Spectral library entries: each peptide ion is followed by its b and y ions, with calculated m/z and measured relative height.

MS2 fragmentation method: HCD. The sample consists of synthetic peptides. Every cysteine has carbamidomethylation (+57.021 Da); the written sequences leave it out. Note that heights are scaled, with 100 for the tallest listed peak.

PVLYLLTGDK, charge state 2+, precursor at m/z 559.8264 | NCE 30
- 147.113 | 8 "y1"
- 197.128 | 77 "b2"
- 262.140 | 3 "y2"
- 310.213 | 24 "b3"
- 319.161 | 8 "y3"
- 405.224 | 1 "y7^2"
- 420.209 | 19 "y4"
- 461.766 | 1 "y8^2"
- 473.276 | 9 "b4"
- 533.293 | 18 "y5"
- 586.360 | 5 "b5"
- 646.377 | 23 "y6"
- 699.444 | 1 "b6"
- 800.492 | 1 "b7"
- 809.440 | 45 "y7"
- 922.524 | 100 "y8"
- 1021.593 | 22 "y9"

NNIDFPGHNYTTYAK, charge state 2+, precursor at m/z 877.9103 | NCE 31
- 147.113 | 15 "y1"
- 218.150 | 19 "y2"
- 229.093 | 98 "b2"
- 342.177 | 32 "b3"
- 381.213 | 11 "y3"
- 457.204 | 39 "b4"
- 482.261 | 6 "y4"
- 499.241 | 4 "y8^2"
- 527.751 | 1 "y9^2"
- 576.278 | 27 "y10^2"
- 583.309 | 8 "y5"
- 604.273 | 8 "b5"
- 649.812 | 19 "y11^2"
- 701.325 | 1 "b6"
- 707.325 | 7 "y12^2"
- 746.372 | 8 "y6"
- 763.867 | 10 "y13^2"
- 820.889 | 4 "y14^2"
- 860.415 | 18 "y7"
- 895.406 | 3 "b8"
- 997.474 | 10 "y8"
- 1009.449 | 1 "b9"
- 1054.495 | 13 "y9"
- 1151.548 | 100 "y10"
- 1172.512 | 3 "b10"
- 1273.560 | 1 "b11"
- 1298.616 | 20 "y11"
- 1374.607 | 3 "b12"
- 1413.643 | 29 "y12"
- 1526.727 | 4 "y13"

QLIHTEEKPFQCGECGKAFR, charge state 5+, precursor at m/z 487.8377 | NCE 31
- 175.119 | 25 "y1"
- 242.150 | 8 "b2"
- 289.674 | 8 "y5^2"
- 322.187 | 21 "y2"
- 362.160 | 9 "y9^3"
- 369.689 | 50 "y6^2"
- 393.224 | 81 "y3"
- 426.217 | 4 "b7^2"
- 434.211 | 7 "y7^2"
- 462.721 | 70 "y8^2"
- 486.220 | 34 "y12^3"
- 521.319 | 11 "y4"
- 528.919 | 10 "y13^3"
- 542.737 | 100 "y9^2"
- 566.603 | 10 "b14^3"
- 571.933 | 14 "y14^3"
- 606.766 | 27 "y10^2"
- 612.325 | 30 "b10^2"
- 648.629 | 51 "y16^3"
- 680.300 | 19 "y11^2"
- 694.316 | 12 "y17^3"
- 728.827 | 66 "y12^2"
- 738.372 | 28 "y6"
- 867.414 | 7 "y7"
- 924.436 | 12 "y8"
- 1084.466 | 9 "y9"

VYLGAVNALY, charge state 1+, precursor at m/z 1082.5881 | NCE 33
- 182.081 | 5 "y1"
- 263.139 | 72 "b2"
- 295.165 | 13 "y2"
- 366.202 | 1 "y3"
- 376.223 | 17 "b3"
- 433.245 | 23 "b4"
- 504.282 | 100 "b5"
- 603.350 | 24 "b6"
- 717.393 | 14 "b7"
- 788.430 | 49 "b8"
- 901.514 | 3 "b9"

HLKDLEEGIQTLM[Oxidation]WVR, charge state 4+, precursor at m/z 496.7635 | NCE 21
- 175.119 | 4 "y1"
- 230.637 | 1 "y3^2"
- 251.150 | 1 "b2"
- 274.187 | 5 "y2"
- 304.155 | 10 "y4^2"
- 360.697 | 7 "y5^2"
- 368.703 | 1 "b6^2"
- 388.540 | 7 "b10^3"
- 411.221 | 4 "y6^2"
- 422.223 | 9 "b11^3"
- 459.917 | 1 "b12^3"
- 460.267 | 32 "y3"
- 461.735 | 3 "b8^2"
- 508.929 | 3 "b13^3"
- 518.277 | 18 "b9^2"
- 582.306 | 26 "b10^2"
- 607.302 | 100 "y4"
- 624.824 | 17 "y10^2"
- 632.830 | 57 "b11^2"
- 689.372 | 5 "b12^2"
- 720.386 | 11 "y5"
- 736.399 | 1 "b6"
- 762.890 | 3 "b13^2"
- 821.434 | 9 "y6"
- 922.463 | 1 "b8"
- 1035.547 | 1 "b9"